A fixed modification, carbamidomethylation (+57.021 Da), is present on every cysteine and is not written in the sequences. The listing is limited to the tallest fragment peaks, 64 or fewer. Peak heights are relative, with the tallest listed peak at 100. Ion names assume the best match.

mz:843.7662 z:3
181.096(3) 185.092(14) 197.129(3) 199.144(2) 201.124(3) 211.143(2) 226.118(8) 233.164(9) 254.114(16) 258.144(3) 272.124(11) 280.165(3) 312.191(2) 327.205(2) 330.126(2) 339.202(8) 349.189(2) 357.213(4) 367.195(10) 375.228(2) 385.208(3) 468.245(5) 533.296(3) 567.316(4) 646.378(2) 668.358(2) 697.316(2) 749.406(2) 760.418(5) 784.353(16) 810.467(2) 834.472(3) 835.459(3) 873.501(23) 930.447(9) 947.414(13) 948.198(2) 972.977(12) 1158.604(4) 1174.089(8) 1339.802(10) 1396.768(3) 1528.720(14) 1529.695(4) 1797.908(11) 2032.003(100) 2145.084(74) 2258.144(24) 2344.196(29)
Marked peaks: 697.316: y6 | 784.353: y7 +S | 947.414: y8 +Y | 1528.720: y13 | 1797.908: y15 +LR | 972.977: y16++ +F | 2032.003: y17 +S | 2145.084: y18 +L | 2258.144: y19 +L | 185.092: b2 +SP | 272.124: b3 +S | 385.208: b4 +L | 1396.768: b13 | 254.114: b3-H2O | 367.195: b4-H2O | 567.316: b6-H2O | 357.213: a4 | 201.124: int. SL | 211.143: int. PL
Candidates, best first: {"SPSLLSFLRPLANWYSNTSGYR": "very high"}
PTMs: none | Monoisotopic mass: 2528.2812 Da | Error: -1.8 ppm | Share of listed intensity explained: 67% | Bonds covered: 11 of 21

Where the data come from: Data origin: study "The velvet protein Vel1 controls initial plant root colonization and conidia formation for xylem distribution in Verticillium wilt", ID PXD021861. The analysed material came from Verticillium dahliae JR2. Conditions of this sample: strain: JR2; material: mycelium; medium: potato dextrose medium; time: 72 h growth; extract: GFP-Trap affinity pull-down. Cleavage enzyme: trypsin. MS used: Q Exactive HF. The peak lists were processed by MaxQuant, which moves fragments of known charge to their 1+ m/z.